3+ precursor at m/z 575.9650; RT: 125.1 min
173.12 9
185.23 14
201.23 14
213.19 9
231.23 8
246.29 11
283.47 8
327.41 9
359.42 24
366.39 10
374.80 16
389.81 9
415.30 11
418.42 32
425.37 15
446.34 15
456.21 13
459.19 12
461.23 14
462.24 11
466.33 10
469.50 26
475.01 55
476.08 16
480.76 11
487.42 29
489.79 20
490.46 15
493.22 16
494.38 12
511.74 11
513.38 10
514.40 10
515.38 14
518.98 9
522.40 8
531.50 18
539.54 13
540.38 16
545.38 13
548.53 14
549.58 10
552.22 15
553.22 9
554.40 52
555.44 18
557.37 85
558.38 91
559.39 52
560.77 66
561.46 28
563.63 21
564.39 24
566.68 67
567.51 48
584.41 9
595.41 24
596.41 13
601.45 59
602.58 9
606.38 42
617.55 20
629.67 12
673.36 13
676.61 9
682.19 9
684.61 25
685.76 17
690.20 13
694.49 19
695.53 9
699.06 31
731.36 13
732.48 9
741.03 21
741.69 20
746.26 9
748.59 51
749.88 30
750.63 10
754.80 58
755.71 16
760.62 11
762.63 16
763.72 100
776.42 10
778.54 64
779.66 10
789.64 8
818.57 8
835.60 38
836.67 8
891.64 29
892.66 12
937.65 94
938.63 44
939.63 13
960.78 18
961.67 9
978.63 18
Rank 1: SLEYLD(+57.02)LSFNQIAR (prob. 90%)
Mods: carbamidomethylation on D6
Monoisotopic mass: 1724.8733 Da
Matched intensity: 38%
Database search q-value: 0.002
Observed mass: 1724.873 Da
Residues the ladder does not order: S1-L2, A13-R14
Annotation:
- 763.72: y12 2+
- 560.77: y9 2+
- 778.54: b6
- 601.45: y5
- 475.01: y8 2+
- 554.40: b9-H2O 2+
- 748.59: y6
- 606.38: b5
- 835.60: y7
- 418.42: y7 2+
- 699.06: y11 2+
- 487.42: y4
- 891.64: b7
- 684.61: b11 2+
- 359.42: y3
- 563.63: b9 2+
- 741.03: b12 2+
- 617.55: y10 2+
- 978.63: b8
- 446.34: b7 2+
- 201.23: b2
- 892.66: b7 isotope
- 246.29: y2
- 779.66: b6 isotope
- 602.58: y5 isotope
- 836.67: y7 isotope

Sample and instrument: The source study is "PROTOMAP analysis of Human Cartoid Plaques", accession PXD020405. The sample was prepared from Homo sapiens. Experimental condition: material: carotid atherosclerotic plaque tissue; clinical group: carotid atherosclerosis; method: SDS-PAGE in-gel tryptic digest, label-free LC-MS/MS; fraction: gel band 9. Proteins were proteolysed with trypsin. Fragmentation method: CID. Fragments were measured at unit resolution, so match them within 0.5 m/z.